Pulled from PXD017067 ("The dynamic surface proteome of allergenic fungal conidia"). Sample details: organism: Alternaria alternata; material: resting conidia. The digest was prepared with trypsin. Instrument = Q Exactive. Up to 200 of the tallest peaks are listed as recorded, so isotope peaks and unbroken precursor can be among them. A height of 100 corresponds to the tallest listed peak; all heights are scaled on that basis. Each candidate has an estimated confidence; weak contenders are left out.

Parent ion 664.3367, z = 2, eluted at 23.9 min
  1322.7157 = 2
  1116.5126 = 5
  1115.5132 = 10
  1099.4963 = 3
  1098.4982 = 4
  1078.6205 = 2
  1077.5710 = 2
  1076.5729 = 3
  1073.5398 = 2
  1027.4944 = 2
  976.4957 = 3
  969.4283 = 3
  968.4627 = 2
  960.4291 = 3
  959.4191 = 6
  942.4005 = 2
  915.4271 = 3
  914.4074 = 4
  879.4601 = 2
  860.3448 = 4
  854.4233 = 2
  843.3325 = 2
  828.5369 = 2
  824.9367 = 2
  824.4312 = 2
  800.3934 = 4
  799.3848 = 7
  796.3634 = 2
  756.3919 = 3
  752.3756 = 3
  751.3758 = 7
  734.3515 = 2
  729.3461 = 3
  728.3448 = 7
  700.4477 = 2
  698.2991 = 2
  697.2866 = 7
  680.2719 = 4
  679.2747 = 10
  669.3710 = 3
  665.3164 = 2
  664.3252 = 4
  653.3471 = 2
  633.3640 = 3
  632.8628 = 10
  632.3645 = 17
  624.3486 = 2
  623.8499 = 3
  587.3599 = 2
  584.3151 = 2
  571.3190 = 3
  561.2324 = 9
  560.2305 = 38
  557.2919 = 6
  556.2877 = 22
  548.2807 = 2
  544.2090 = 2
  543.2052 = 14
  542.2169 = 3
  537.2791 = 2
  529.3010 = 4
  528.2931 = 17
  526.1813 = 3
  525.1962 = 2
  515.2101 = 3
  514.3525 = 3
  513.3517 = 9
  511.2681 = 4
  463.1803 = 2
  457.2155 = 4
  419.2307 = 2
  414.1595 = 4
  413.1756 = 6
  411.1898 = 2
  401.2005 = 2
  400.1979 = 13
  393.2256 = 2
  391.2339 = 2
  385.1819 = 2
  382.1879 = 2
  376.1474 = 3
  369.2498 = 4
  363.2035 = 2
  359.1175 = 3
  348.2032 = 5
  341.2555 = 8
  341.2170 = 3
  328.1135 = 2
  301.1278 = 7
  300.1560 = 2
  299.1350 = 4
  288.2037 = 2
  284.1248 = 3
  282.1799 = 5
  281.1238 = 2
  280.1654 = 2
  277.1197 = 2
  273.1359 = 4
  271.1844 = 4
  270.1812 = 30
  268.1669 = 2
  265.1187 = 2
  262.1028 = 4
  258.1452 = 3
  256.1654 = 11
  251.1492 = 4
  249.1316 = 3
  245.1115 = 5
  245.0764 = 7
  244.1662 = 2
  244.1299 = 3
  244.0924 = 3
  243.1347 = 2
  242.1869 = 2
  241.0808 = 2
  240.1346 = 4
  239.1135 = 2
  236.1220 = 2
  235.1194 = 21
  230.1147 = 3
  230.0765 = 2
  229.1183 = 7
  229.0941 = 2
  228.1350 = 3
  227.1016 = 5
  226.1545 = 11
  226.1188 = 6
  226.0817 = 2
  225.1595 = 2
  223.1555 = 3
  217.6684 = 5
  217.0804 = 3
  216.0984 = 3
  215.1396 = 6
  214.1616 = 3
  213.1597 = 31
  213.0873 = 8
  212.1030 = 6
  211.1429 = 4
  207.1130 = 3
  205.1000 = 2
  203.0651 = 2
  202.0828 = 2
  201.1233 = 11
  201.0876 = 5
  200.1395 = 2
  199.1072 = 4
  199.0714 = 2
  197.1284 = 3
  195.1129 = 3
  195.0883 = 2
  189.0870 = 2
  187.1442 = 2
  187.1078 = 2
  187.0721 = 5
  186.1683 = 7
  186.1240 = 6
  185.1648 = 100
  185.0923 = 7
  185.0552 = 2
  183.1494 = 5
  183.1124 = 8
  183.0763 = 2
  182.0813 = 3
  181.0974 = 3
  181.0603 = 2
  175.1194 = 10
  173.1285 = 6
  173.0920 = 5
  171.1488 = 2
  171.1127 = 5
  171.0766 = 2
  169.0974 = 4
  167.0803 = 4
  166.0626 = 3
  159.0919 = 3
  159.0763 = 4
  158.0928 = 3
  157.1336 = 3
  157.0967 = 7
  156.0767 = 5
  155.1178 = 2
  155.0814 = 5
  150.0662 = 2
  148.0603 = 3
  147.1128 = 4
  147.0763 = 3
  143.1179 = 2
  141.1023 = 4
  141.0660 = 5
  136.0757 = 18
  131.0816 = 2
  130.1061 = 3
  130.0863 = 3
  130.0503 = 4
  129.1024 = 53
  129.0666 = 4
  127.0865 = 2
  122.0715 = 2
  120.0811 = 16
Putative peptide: VIGVVYHPSNNE
Est. probability: 99%
Modified residues: none
Formula: C59H90N16O19
Cleavages seen: 10 of 11
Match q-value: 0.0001
From protein: 40S ribosomal protein S8 (AA0117_g7983, A0A177E1U9)
Location: 78-89
Observed mass: 1326.659 Da
Specificity: one end was not made by the enzyme
Order not fixed by the main ion series: V1-I2
Annotation:
130.0503 y(1)-H2O
136.0757 immonium Y
148.0603 y(1)
185.1648 a(2)
186.1683 a(2) M+1
213.1597 b(2)
214.1616 b(2) M+1
242.1869 a(3)
244.0924 y(2)-H2O
245.0764 y(2)-NH3
256.1654 internal GVV
262.1028 y(2)
270.1812 b(3)
271.1844 b(3) M+1
281.1238 internal PSN-H2O
299.1350 internal PSN
341.2555 a(4)
359.1175 y(3)-NH3
369.2498 b(4)
376.1474 y(3)
400.1979 internal VYH
401.2005 internal VYH M+1
413.1756 internal PSNN
419.2307 internal GVVY
463.1803 y(4)
542.2169 y(5)-H2O
543.2052 y(5)-NH3
544.2090 y(5)-NH3 M+1
560.2305 y(5)
561.2324 y(5) M+1
679.2747 y(6)-H2O
680.2719 y(6)-H2O M+1
697.2866 y(6)
843.3325 y(7)-NH3
860.3448 y(7)
942.4005 y(8)-NH3
959.4191 y(8)
960.4291 y(8) M+1
1115.5132 y(10)
1116.5126 y(10) M+1